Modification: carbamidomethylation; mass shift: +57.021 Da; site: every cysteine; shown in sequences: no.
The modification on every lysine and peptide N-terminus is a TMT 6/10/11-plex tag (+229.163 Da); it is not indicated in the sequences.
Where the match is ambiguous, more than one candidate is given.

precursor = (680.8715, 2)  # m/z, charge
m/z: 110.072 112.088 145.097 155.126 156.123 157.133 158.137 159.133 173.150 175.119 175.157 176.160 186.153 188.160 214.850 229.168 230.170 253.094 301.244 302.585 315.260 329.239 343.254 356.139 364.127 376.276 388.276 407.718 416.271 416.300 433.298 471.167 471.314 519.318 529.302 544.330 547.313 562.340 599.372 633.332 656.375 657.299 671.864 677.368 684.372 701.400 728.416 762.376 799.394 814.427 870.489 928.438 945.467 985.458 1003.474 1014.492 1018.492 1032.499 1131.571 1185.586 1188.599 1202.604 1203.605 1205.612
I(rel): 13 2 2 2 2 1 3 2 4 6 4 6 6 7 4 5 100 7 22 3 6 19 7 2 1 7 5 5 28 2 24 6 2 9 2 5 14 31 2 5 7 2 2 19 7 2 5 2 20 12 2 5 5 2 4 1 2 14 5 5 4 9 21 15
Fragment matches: 376.276 = y1 +K, 433.298 = y2 +G, 562.340 = y3 +E, 677.368 = y4 +D, 814.427 = y5 +H, 407.718 = y5^2, 945.467 = y6 +M, 1032.499 = y7 +S, 329.239 = b1 +V, 416.271 = b2 +S, 547.313 = b3 +M, 684.372 = b4 +H, 799.394 = b5 +D, 928.438 = b6 +E, 985.458 = b7 +G, 544.330 = y3-H2O, 1014.492 = y7-H2O, 529.302 = b3-H2O, 301.244 = a1, 388.276 = a2, 519.318 = a3, 656.375 = a4, 671.864 = precursor-H2O^2, 253.094 = internal HD, 356.139 = internal SMH, 471.167 = internal SMHD, 110.072 = H immonium, 230.170 = cleaved tag
Hits: {"VSMHDEGK": 0.99}
Explained intensity: 71% | Observed mass: 1359.728 Da | Stretches of unproven order: none
Further peaks fit a co-eluting peptide: LQQEAAATGSR, charge 2, m/z 680.87; its peaks: 175.119 = y1, 471.314 = b2, 599.372 = b3, 633.332 = y7, 728.416 = b4, 762.376 = y8, 870.489 = b6, 1018.492 = y10

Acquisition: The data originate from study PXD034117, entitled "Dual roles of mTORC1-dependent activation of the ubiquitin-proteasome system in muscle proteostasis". The origin of the sample is Mus musculus. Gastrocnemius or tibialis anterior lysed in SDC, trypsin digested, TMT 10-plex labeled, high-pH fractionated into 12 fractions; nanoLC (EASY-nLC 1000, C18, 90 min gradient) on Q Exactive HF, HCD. Recorded for this sample: material: skeletal muscle. Protease used: trypsin. Instrument of acquisition: Q Exactive HF.